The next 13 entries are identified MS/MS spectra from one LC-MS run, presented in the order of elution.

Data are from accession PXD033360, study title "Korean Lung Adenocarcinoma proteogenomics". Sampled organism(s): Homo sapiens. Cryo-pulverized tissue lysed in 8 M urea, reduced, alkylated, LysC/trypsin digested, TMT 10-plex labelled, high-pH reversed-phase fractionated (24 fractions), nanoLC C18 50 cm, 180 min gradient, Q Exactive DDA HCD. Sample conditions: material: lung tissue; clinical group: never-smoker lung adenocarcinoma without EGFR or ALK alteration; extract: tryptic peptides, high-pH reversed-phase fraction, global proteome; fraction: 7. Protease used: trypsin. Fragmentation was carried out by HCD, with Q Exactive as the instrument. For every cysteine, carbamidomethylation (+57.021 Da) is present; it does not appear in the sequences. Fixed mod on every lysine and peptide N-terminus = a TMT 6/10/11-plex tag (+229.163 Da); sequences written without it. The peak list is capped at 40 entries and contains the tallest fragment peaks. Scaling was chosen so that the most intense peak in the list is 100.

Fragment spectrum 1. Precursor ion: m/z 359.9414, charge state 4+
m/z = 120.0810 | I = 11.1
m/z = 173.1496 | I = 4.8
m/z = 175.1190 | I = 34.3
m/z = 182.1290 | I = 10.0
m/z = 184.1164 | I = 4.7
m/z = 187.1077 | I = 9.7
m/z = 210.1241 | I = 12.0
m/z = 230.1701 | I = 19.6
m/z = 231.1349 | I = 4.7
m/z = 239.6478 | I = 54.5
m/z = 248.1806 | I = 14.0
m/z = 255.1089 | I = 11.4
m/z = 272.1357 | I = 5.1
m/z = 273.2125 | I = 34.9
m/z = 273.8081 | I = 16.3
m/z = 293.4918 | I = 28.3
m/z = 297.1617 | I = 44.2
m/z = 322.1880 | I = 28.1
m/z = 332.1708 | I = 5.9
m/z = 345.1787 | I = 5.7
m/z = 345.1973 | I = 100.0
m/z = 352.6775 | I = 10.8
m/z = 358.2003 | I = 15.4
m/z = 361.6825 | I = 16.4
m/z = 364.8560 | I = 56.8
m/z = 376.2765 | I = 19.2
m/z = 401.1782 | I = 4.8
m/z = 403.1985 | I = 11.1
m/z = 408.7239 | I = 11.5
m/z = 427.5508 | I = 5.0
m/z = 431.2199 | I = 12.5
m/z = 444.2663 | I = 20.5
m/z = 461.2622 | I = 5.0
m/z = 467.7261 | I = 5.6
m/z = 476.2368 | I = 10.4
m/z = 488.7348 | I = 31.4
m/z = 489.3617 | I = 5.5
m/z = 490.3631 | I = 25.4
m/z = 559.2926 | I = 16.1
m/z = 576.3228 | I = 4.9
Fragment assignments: 120.0810 F immonium, 175.1190 y(1), 230.1701 tag ion, 231.1349 y(3)-NH3^2, 239.6478 y(3)^2, 272.1357 internal DR, 293.4918 y(6)^3, 297.1617 y(4)^2, 322.1880 y(2), 345.1973 b(1), 352.6775 y(5)-H2O^2, 358.2003 b(4)^2, 361.6825 y(5)^2, 364.8560 y(8)^3, 401.1782 internal DRE, 431.2199 y(6)-NH3^2, 444.2663 b(2), 461.2622 y(3)-NH3, 488.7348 y(7)-NH3^2, 559.2926 b(3)
Candidate: DVDREDRFR [99%]
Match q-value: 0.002 | From protein: Eukaryotic translation initiation factor 3 subunit A (EIF3A, Q14152)

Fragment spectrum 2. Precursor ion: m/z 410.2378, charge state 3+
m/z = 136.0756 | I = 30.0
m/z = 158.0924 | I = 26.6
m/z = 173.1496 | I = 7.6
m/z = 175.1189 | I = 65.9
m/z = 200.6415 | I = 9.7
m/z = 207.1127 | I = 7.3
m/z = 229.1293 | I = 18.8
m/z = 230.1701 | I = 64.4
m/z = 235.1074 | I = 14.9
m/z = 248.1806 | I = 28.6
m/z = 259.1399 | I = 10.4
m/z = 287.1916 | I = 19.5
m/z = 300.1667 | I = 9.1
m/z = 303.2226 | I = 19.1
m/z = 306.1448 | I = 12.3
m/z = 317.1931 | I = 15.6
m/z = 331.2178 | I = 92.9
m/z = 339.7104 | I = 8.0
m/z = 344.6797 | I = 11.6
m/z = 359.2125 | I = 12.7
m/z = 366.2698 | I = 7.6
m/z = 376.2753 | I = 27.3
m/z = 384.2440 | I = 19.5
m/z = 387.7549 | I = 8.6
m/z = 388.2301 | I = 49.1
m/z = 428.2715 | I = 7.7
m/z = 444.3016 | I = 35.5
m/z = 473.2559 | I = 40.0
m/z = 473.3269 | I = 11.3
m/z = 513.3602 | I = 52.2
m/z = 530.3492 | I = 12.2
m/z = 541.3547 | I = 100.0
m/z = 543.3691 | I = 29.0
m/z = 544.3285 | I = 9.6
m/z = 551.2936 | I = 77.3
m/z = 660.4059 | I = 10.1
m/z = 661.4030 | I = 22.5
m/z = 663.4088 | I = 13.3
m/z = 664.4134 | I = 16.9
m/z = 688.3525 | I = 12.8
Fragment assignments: 136.0756 Y immonium, 158.0924 y(1)-NH3, 175.1189 y(1), 207.1127 internal YA-CO, 229.1293 y(2)-NH3, 230.1701 tag ion, 235.1074 internal YA, 300.1667 y(3)-NH3, 303.2226 a(1), 306.1448 internal YAA, 317.1931 y(3), 331.2178 b(1), 339.7104 b(4)^2, 344.6797 y(6)^2, 388.2301 y(4), 428.2715 b(2), 513.3602 a(3), 541.3547 b(3), 551.2936 y(5), 660.4059 b(4)-H2O, 688.3525 y(6)
Candidate: TPLHYAAAR [99%]
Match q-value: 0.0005 | From protein: Serine/threonine-protein phosphatase 6 regulatory ankyrin repeat subunit B (ANKRD44, Q8N8A2)

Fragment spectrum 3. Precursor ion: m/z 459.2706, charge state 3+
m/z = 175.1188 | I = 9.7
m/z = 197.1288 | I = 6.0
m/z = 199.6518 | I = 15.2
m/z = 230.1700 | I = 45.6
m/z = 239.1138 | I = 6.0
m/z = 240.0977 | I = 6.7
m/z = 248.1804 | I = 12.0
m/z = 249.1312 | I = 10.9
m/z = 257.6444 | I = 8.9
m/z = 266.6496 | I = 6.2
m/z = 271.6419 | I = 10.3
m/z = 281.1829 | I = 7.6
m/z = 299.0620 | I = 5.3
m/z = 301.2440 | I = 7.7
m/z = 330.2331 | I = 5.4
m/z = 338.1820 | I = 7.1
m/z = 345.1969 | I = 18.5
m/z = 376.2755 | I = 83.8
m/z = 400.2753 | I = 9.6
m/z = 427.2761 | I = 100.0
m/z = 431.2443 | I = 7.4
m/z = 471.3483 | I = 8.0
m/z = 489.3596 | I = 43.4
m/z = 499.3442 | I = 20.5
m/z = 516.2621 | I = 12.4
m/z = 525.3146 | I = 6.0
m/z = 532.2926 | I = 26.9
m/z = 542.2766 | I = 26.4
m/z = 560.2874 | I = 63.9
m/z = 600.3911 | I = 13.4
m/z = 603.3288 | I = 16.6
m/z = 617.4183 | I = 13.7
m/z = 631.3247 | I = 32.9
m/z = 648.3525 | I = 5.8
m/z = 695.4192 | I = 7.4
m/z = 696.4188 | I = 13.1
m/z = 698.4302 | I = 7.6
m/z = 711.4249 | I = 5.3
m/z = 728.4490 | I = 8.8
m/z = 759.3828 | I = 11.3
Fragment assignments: 230.1700 tag ion, 345.1969 b(1), 376.2755 y(1), 431.2443 a(2), 471.3483 y(2)-H2O, 489.3596 y(2), 532.2926 a(3), 542.2766 b(3)-H2O, 560.2874 b(3), 600.3911 y(3)-NH3, 603.3288 a(4), 617.4183 y(3), 631.3247 b(4), 728.4490 y(4)-NH3, 759.3828 b(5)
Candidate: DNTAQQIK [99%]
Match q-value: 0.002 | From protein: Serpin B3 (SERPINB3, P29508)

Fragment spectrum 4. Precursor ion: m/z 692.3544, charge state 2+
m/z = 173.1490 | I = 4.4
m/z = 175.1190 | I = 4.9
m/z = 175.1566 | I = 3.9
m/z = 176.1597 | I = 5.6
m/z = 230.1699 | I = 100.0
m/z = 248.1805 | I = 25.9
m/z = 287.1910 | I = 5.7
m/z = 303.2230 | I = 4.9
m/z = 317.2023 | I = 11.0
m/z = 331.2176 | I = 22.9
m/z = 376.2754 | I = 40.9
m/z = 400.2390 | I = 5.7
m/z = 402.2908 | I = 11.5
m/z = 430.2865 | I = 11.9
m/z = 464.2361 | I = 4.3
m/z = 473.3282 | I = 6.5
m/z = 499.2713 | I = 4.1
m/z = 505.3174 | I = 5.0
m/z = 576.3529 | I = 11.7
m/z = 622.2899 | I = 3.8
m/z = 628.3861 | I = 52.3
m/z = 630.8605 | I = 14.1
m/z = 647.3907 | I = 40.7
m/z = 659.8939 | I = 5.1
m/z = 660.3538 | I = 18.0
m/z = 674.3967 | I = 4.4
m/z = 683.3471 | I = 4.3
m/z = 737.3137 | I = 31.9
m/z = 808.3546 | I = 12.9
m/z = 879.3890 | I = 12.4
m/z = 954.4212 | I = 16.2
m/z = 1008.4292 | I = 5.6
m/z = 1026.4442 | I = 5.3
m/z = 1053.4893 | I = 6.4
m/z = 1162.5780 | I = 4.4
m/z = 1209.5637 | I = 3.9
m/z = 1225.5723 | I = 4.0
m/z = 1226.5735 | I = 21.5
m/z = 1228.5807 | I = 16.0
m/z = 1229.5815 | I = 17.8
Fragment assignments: 230.1699 tag ion, 376.2754 y(1), 505.3174 y(2), 576.3529 y(3), 647.3907 y(4), 660.3538 precursor-CH4SO^2, 683.3471 precursor-H2O^2, 737.3137 b(4), 808.3546 b(5), 879.3890 b(6), 1008.4292 b(7)
Candidate: CEAM(ox)AAEK [95%]
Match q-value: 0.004 | From protein: Vesicle transport protein USE1 (USE1, Q9NZ43)

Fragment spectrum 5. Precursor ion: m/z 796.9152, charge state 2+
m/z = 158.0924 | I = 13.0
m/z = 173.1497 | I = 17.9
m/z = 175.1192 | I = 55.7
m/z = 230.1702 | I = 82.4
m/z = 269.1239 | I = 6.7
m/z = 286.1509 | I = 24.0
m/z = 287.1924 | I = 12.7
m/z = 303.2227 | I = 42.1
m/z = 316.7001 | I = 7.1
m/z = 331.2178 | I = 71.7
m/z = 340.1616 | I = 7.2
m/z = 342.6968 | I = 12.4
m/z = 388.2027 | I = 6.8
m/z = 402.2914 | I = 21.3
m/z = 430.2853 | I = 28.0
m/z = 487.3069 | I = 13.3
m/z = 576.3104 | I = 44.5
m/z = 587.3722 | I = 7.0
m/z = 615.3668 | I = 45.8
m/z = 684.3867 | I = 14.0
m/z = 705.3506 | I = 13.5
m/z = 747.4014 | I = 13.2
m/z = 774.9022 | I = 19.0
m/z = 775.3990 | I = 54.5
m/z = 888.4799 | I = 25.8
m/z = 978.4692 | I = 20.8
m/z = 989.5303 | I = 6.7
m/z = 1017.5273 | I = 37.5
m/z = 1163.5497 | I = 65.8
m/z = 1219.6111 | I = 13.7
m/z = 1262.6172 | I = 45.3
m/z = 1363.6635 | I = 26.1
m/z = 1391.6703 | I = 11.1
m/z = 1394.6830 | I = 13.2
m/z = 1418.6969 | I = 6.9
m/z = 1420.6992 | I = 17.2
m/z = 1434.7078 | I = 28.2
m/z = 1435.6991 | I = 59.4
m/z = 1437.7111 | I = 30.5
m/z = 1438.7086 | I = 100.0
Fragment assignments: 158.0924 y(1)-NH3, 175.1192 y(1), 230.1702 tag ion, 286.1509 y(2)-NH3, 303.2227 a(1), 331.2178 b(1), 402.2914 a(2), 430.2853 b(2), 487.3069 b(3), 576.3104 y(5), 587.3722 a(4), 615.3668 b(4), 705.3506 y(6), 747.4014 a(5), 775.3990 b(5), 888.4799 b(6), 978.4692 y(8), 989.5303 a(7), 1017.5273 b(7), 1163.5497 y(10), 1219.6111 b(9), 1262.6172 y(11)
Candidate: TVGQCLETTAQR [99%]
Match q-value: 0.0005 | From protein: Medium-chain acyl-CoA ligase ACSF2, mitochondrial (ACSF2, Q96CM8)

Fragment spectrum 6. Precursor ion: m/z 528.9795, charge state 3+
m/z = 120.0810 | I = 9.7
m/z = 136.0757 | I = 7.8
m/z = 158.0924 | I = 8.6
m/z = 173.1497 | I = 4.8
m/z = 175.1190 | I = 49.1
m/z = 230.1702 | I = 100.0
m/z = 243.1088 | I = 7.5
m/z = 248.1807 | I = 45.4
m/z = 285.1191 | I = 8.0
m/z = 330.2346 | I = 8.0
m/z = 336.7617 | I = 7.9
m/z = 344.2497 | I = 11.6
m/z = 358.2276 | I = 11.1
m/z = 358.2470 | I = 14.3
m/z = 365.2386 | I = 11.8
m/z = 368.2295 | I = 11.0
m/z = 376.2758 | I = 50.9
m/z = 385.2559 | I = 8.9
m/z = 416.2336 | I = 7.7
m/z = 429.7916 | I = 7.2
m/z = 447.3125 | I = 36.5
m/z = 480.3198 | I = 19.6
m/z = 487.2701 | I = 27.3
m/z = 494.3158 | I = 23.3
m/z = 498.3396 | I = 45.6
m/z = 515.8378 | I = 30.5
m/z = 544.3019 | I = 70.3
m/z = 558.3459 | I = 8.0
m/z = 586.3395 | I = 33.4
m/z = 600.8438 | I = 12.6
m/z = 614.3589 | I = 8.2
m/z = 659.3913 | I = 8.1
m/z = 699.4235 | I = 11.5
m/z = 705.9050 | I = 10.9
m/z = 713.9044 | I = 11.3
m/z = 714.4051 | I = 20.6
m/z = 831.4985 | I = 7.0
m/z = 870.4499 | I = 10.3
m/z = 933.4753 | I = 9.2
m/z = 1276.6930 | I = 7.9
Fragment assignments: 158.0924 y(1)-NH3, 175.1190 y(1), 230.1702 tag ion, 330.2346 a(1), 358.2276 b(1), 358.2470 b(2)^2, 368.2295 y(3)-NH3, 385.2559 y(3), 498.3396 y(4), 544.3019 b(5)^2, 600.8438 b(6)^2, 614.3589 y(8)^2, 870.4499 y(7)
Candidate: QKPCDLPLR [98%]
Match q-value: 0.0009 | From protein: Insulin-like growth factor 2 mRNA-binding protein 3 (IGF2BP3, O00425)

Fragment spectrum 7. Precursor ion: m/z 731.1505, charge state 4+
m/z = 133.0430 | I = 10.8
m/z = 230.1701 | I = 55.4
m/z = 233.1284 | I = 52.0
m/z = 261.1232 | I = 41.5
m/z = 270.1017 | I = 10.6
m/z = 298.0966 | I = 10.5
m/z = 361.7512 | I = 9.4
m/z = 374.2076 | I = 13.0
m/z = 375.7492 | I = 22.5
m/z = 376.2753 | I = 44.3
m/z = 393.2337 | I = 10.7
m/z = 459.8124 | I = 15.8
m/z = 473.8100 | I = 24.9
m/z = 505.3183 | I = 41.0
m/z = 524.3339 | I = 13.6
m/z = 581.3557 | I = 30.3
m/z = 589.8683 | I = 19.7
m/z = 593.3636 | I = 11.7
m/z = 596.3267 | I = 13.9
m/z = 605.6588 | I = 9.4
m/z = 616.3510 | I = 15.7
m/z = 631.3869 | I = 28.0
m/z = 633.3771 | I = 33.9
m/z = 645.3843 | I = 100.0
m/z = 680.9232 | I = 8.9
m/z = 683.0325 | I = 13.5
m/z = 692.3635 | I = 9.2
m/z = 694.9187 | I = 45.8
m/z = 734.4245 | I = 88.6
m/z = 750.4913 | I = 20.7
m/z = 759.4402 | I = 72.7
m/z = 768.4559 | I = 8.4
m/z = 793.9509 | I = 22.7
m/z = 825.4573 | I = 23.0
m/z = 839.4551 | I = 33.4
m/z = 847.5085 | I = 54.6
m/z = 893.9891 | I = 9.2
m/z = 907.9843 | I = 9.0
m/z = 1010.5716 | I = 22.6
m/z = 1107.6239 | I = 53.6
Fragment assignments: 133.0430 C(cam) immonium, 230.1701 tag ion, 233.1284 internal PY-CO, 261.1232 internal PY, 270.1017 internal CH-CO, 298.0966 internal CH, 374.2076 internal PYL, 375.7492 b(2)^2, 376.2753 y(1), 393.2337 b(1), 473.8100 b(4)^2, 505.3183 y(2), 524.3339 b(5)^2, 581.3557 b(6)^2, 605.6588 b(11)^3, 616.3510 y(3)-NH3, 633.3771 y(3), 645.3843 b(7)^2, 692.3635 b(13)^3, 694.9187 b(8)^2, 734.4245 y(4), 750.4913 b(2), 759.4402 b(9)^2, 839.4551 b(10)^2, 847.5085 y(5), 907.9843 b(11)^2, 1010.5716 y(6), 1107.6239 y(7)
Candidate: YKPVTNQVECHPYLTQEK [99%]
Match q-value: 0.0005

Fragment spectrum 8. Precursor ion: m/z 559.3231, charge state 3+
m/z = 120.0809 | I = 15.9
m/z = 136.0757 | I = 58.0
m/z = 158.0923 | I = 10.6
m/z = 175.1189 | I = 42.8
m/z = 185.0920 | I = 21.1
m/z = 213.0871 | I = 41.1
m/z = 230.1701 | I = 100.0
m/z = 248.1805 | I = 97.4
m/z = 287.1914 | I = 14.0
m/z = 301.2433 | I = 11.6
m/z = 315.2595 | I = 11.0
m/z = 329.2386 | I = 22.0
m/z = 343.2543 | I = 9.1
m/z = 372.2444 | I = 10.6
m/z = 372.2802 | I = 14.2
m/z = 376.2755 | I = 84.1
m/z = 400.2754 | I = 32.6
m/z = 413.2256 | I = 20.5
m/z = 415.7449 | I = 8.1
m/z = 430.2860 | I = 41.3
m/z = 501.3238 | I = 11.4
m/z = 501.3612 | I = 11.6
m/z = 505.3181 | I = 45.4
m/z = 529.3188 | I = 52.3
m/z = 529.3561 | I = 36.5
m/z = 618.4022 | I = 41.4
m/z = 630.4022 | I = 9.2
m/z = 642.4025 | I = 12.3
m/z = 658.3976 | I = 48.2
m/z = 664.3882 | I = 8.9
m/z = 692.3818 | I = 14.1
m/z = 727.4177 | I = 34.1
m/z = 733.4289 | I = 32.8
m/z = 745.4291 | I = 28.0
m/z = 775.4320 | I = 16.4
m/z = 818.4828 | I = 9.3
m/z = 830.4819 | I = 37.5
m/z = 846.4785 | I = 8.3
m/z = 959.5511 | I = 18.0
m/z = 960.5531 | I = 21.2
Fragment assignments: 185.0920 internal PD-CO, 213.0871 internal PD, 230.1701 tag ion, 301.2433 a(1), 329.2386 b(1), 376.2755 y(1), 415.7449 y(5)^2, 430.2860 b(2), 501.3612 a(3), 505.3181 y(2), 529.3561 b(3), 618.4022 y(3), 630.4022 a(4), 658.3976 b(4), 727.4177 b(5)-H2O, 733.4289 y(4), 745.4291 b(5), 818.4828 a(6), 830.4819 y(5), 846.4785 b(6)
Candidate: VTVESTPDLEK [99%]
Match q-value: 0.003 | From protein: Ensconsin (MAP7, Q14244)

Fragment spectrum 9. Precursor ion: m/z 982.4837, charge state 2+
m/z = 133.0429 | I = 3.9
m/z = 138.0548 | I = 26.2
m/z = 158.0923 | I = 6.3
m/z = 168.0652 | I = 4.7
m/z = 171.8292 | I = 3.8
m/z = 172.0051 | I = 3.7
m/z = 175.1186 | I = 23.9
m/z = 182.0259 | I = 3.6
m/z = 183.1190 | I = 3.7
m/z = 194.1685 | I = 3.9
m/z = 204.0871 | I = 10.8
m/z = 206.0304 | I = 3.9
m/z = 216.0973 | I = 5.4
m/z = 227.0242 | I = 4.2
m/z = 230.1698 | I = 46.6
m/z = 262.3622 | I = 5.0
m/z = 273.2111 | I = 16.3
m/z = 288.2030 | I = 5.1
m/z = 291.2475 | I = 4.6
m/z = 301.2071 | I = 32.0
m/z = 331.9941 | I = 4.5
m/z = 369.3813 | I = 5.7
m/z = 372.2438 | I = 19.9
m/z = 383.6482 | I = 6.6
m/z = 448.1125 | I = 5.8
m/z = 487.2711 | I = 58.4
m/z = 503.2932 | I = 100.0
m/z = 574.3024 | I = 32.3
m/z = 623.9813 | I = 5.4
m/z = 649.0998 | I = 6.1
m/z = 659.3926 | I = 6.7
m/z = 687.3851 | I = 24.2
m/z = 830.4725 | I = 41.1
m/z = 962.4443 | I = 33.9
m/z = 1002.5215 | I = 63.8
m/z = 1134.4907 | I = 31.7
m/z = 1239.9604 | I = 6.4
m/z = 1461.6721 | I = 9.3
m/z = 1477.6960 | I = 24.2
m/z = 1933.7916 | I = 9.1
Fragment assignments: 133.0429 C(cam) immonium, 158.0923 y(1)-NH3, 175.1186 y(1), 216.0973 internal SQ, 230.1698 tag ion, 273.2111 a(1), 288.2030 y(2), 301.2071 b(1), 372.2438 b(2), 448.1125 internal CDGD, 487.2711 b(3), 503.2932 y(4), 574.3024 b(4), 659.3926 a(5), 687.3851 b(5), 830.4725 y(7), 962.4443 b(7), 1002.5215 y(9), 1134.4907 b(9), 1461.6721 b(12), 1477.6960 y(13)
Candidate: AADSICDGDLVDSQIR [99%]
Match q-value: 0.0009 | From protein: Replication factor C subunit 1 (RFC1, P35251)

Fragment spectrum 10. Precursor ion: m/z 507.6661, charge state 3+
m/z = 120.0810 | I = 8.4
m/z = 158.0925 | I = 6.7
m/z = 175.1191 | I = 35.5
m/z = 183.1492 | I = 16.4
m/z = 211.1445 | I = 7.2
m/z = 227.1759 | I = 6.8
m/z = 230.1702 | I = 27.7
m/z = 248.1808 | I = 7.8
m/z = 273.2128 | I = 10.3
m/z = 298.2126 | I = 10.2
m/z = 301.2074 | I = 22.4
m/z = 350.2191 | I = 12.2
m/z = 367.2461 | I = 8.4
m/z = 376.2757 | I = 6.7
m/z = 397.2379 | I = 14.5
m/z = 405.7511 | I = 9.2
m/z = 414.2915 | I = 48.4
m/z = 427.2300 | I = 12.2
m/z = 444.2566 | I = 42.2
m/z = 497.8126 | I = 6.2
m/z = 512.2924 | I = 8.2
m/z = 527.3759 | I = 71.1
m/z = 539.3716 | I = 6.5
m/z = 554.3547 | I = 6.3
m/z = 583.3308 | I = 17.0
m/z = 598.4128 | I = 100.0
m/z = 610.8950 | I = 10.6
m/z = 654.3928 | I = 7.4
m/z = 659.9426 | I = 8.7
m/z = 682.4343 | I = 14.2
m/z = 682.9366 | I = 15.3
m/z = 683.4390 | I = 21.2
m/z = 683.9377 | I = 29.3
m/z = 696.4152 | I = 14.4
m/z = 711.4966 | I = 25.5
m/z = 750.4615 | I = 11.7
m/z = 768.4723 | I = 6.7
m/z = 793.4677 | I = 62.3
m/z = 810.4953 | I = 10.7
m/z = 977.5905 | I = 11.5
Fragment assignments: 158.0925 y(1)-NH3, 175.1191 y(1), 183.1492 internal LP-CO, 211.1445 internal LP, 227.1759 internal LL, 230.1702 tag ion, 273.2128 a(1), 298.2126 internal LLA, 301.2074 b(1), 367.2461 internal PIR, 397.2379 y(7)-NH3^2, 405.7511 y(7)^2, 414.2915 b(2), 427.2300 y(4)-NH3, 444.2566 y(4), 497.8126 y(9)^2, 527.3759 b(3), 539.3716 b(8)^2, 554.3547 y(10)^2, 583.3308 y(5)-NH3, 598.4128 b(4), 610.8950 y(11)^2, 696.4152 y(6)-NH3, 711.4966 b(5), 793.4677 y(7)-NH3, 810.4953 y(7), 977.5905 y(9)-NH3
Candidate: ALLALPIRPATR [99%]
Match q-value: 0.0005 | From protein: Retrotransposon Gag-like protein 8C (RTL8C, A6ZKI3)

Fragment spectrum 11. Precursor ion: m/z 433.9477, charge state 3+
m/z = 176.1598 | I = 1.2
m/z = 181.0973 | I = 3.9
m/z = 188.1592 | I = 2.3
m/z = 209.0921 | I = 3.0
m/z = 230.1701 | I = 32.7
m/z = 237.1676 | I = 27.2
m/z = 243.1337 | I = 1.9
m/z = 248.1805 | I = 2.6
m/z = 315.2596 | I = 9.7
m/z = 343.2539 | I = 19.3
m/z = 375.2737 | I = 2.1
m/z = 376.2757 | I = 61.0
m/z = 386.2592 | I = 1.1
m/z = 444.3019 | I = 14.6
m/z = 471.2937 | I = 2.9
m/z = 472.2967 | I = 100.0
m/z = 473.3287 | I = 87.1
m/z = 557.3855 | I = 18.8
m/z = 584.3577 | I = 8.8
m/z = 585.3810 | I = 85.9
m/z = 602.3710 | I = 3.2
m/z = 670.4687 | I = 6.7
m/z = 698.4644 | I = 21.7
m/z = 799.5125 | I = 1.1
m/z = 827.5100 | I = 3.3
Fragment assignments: 230.1701 tag ion, 237.1676 y(2)^2, 243.1337 internal EL, 315.2596 a(1), 343.2539 b(1), 376.2757 y(1), 444.3019 a(2), 472.2967 b(2), 473.3287 y(2), 557.3855 a(3), 584.3577 y(3)-H2O, 585.3810 b(3), 602.3710 y(3), 670.4687 a(4), 698.4644 b(4), 799.5125 a(5), 827.5100 b(5)
Candidate: LELLEPK [99%]
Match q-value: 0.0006 | From protein: Vam6/Vps39-like protein (VPS39, Q96JC1)

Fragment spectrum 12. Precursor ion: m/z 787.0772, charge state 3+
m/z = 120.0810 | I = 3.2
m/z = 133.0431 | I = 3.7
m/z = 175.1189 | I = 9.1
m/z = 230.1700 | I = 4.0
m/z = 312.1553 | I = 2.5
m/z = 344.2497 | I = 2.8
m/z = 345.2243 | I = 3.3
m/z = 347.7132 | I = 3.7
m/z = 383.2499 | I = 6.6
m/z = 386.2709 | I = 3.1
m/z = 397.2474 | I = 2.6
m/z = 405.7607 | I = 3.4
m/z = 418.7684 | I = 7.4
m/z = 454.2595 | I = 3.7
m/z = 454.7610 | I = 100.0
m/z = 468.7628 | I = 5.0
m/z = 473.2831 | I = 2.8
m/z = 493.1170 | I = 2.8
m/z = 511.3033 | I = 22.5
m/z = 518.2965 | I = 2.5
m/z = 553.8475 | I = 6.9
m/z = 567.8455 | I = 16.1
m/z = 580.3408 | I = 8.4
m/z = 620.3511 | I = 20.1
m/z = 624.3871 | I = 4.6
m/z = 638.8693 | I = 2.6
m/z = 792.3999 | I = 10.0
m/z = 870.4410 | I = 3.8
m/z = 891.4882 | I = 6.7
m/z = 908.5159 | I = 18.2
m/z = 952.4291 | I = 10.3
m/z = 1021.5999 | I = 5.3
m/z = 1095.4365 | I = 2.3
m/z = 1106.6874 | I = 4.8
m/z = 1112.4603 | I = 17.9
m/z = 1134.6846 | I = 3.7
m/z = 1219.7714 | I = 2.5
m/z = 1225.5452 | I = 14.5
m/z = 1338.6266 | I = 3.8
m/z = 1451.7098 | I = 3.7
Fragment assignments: 120.0810 F immonium, 133.0431 C(cam) immonium, 175.1189 y(1), 230.1700 tag ion, 312.1553 internal PVD, 345.2243 y(3), 347.7132 b(5)^2, 386.2709 b(1), 397.2474 b(6)^2, 454.7610 b(7)^2, 473.2831 y(4), 493.1170 internal CCGD, 511.3033 b(8)^2, 567.8455 b(9)^2, 580.3408 b(4)-NH3, 620.3511 y(5), 624.3871 b(10)^2, 792.3999 y(7), 870.4410 b(14)^2, 891.4882 b(7)-NH3, 908.5159 b(7), 952.4291 y(8), 1021.5999 b(8), 1095.4365 y(9)-NH3, 1106.6874 a(9), 1112.4603 y(9), 1134.6846 b(9), 1225.5452 y(10), 1338.6266 y(11), 1451.7098 y(12)
Candidate: RGPGPVDLLLCCGDFQAVR [99%]
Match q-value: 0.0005 | From protein: Lariat debranching enzyme (DBR1, Q9UK59)

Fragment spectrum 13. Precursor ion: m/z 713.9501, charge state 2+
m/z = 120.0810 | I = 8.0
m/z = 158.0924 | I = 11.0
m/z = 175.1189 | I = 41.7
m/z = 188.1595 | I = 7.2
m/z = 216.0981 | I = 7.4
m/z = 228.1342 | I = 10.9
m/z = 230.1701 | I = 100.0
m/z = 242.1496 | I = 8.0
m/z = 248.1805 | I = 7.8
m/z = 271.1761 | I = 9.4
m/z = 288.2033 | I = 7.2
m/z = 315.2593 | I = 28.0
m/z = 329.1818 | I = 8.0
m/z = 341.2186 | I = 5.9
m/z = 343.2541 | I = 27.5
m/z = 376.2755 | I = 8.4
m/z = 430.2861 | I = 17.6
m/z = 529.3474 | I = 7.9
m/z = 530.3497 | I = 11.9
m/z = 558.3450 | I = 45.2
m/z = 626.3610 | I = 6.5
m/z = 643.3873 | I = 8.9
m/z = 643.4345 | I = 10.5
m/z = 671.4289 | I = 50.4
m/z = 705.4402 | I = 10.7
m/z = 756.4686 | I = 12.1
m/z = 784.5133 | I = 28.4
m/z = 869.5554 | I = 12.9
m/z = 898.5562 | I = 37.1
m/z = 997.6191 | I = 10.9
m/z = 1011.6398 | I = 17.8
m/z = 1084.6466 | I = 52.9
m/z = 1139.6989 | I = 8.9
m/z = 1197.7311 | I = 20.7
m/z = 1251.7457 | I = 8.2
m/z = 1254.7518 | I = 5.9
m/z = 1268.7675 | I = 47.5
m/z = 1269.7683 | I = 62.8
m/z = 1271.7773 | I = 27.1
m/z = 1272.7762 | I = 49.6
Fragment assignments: 158.0924 y(1)-NH3, 175.1189 y(1), 216.0981 internal SQ, 228.1342 internal LN, 230.1701 tag ion, 242.1496 internal QL, 271.1761 y(2)-NH3, 288.2033 y(2), 315.2593 a(1), 329.1818 internal SQL, 341.2186 internal LLN, 343.2541 b(1), 430.2861 b(2), 529.3474 y(4), 530.3497 a(3), 558.3450 b(3), 626.3610 y(5)-NH3, 643.3873 y(5), 643.4345 a(4), 671.4289 b(4), 705.4402 precursor-NH3^2, 756.4686 y(6), 784.5133 b(5), 869.5554 y(7), 898.5562 b(6), 997.6191 y(8), 1011.6398 b(7), 1084.6466 y(9), 1139.6989 b(8)
Candidate: LSQLLNLQLR [99%]
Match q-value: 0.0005 | From protein: Sortilin-related receptor (SORL1, Q92673)